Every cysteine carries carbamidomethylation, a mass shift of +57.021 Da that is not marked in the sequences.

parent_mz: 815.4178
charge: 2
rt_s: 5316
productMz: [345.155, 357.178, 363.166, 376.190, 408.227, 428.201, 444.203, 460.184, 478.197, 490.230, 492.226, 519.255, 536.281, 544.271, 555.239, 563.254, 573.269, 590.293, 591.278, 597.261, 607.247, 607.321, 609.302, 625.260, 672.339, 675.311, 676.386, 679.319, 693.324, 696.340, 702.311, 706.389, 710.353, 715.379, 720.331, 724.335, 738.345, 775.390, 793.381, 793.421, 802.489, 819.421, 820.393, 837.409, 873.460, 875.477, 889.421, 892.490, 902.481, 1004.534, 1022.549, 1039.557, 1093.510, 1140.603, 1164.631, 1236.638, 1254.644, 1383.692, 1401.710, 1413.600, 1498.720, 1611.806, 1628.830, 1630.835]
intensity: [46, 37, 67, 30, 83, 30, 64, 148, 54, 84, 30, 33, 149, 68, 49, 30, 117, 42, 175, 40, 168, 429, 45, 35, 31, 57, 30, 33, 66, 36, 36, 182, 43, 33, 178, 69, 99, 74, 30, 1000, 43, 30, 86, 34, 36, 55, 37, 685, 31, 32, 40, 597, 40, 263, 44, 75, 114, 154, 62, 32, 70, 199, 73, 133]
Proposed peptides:
#1 IDFNTFVSVAQNFK, 0.99
Theoretical neutral mass: 1628.8199 Da | Matched intensity: 68% | Cleavages seen: 10 of 13 | Neutral mass: 1628.821 Da | Order not fixed by the main ion series: I1-D2, N12-K14
Interpreted peaks: [(345.155, "internal-FNT-H2O"), (363.166, "internal-FNT"), (376.190, "b3"), (408.227, "y3"), (478.197, "internal-DFNT"), (490.230, "b4"), (519.255, "y4-NH3"), (536.281, "y4"), (573.269, "b5-H2O"), (590.293, "y5-NH3"), (591.278, "b5"), (607.321, "y5"), (706.389, "y6"), (710.353, "a6"), (720.331, "b6-H2O"), (738.345, "b6"), (793.421, "y7"), (820.393, "b7-NH3"), (837.409, "b7"), (892.490, "y8"), (1039.557, "y9"), (1140.603, "y10"), (1236.638, "y11-H2O"), (1254.644, "y11"), (1401.710, "y12"), (1498.720, "y13-H2O")]

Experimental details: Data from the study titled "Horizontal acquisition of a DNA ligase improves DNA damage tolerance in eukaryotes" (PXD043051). Species: Adineta vaga. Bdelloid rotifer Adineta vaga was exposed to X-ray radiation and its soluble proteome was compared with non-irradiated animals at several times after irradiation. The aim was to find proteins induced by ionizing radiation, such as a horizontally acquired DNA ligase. Sample conditions: material: whole animal soluble protein extract. enzyme=trypsin. Instrument used: timsTOF Pro.